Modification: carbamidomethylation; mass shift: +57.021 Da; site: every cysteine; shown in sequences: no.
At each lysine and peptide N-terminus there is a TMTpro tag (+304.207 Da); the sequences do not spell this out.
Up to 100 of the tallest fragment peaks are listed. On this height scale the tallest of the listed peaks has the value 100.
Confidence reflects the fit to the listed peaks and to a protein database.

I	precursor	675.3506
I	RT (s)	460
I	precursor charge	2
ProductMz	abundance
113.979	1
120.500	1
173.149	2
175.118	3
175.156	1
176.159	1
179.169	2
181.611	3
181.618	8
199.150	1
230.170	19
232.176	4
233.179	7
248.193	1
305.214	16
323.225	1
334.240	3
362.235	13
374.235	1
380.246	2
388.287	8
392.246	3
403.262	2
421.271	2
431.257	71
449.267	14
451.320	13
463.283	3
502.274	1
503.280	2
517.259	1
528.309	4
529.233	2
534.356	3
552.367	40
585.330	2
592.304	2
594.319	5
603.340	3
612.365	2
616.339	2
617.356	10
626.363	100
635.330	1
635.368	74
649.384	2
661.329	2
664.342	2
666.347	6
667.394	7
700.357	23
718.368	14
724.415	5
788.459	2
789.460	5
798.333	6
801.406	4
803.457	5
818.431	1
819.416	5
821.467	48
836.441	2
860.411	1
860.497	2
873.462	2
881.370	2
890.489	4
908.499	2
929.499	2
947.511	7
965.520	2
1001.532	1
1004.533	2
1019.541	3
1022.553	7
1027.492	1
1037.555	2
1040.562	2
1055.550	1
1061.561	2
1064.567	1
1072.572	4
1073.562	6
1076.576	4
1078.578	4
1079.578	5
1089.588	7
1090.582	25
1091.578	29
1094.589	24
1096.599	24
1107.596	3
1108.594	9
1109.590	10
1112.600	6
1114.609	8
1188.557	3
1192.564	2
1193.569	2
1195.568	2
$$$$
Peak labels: 451.320 [y1]; 552.367 [y2]; 667.394 [y3]; 724.415 [y4]; 821.467 [y5]; 362.235 [b1]; 529.233 [b2]; 798.333 [b5]; 534.356 [y2-18]; 649.384 [y3-18]; 803.457 [y5-18]; 890.489 [y6-98]; 431.257 [b2-98]; 528.309 [b3-98]; 585.330 [b4-98]; 700.357 [b5-98]; 801.406 [b6-98]; 881.370 [b6-18]; 334.240 [a1]; 626.363 [prec-98^2]; 666.347 [prec-18^2]; 305.214 [whole tag]
Best hit: GS(ph)PGDTK, probability 0.99
Chemical formula: C42[13C]14H95N10[15N]4O21P; Calculated mass: 1348.6885 Da; Mass error: -1.4 ppm; Intensity explained: 46%; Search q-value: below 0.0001; Measured neutral mass: 1348.687 Da

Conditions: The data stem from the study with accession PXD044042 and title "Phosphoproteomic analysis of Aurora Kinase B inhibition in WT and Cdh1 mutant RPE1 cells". The sample was sourced from Homo sapiens. Experimental condition: strain: RPE1; material: cells; tmt mix: wild type and Cdh1 mutant, barasertib and untreated. The digesting enzyme was trypsin. The fragmentation method was HCD, and the measurements were made on Orbitrap Eclipse.